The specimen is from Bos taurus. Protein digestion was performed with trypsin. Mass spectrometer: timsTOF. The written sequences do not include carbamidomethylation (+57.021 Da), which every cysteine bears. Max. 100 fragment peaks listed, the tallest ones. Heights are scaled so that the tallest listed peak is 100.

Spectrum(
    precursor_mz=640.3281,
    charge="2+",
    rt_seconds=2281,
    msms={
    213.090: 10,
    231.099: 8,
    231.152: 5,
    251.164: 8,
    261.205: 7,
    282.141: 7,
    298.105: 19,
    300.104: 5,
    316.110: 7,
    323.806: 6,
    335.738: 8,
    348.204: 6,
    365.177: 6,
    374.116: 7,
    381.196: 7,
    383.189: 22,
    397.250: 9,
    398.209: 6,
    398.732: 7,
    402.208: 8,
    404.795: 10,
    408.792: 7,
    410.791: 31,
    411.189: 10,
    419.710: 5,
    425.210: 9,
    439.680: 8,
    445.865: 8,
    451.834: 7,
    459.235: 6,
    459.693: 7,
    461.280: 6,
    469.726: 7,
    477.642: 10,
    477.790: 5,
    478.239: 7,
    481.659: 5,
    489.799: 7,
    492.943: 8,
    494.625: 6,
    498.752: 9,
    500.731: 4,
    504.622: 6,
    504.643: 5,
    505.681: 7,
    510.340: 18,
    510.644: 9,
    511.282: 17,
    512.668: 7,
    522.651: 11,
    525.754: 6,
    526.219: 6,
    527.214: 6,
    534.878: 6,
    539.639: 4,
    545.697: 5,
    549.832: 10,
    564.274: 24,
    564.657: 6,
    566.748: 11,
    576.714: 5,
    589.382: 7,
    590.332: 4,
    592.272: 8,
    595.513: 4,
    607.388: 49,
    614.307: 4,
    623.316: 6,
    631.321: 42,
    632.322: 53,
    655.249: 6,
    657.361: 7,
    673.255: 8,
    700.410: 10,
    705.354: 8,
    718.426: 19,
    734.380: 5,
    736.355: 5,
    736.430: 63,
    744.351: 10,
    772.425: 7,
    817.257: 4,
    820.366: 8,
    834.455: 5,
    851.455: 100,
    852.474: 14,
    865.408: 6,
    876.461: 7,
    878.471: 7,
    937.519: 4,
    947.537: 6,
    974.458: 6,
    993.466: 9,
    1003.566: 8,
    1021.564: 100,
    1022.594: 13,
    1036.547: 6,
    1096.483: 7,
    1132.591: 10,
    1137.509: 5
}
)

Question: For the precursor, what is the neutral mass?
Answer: That works out to 1278.642 Da: (m/z − 1.00728) × 2.

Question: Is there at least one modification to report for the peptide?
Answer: None to report.

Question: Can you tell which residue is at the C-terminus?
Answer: K (lysine).

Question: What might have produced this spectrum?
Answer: EEGIDEPLHIK
Probability: 0.99
Could also be: none found

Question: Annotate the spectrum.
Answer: y9 1021.564 | y7 851.455 | y6 736.430 | y5 607.388 | p-H2O^2 631.321 | b3-H2O 298.105 | y6-H2O 718.426 | y4 510.340 | y9^2 511.282 | y10-H2O 1132.591 | b4-H2O 411.189 | y3 397.250 | a2 231.099 | b6 673.255 | y9-H2O 1003.566 | b3 316.110 | b6-H2O 655.249 | PLHI internal 461.280 | b8-H2O 865.408 | b5-H2O 526.219

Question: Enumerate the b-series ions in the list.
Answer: b3 and b6.

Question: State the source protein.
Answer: F-box/WD repeat-containing protein 7 (FBXW7, F1MNN4), residues 326 to 336.

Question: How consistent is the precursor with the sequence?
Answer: theoretical_mz=640.3301; error=-3.1 ppm.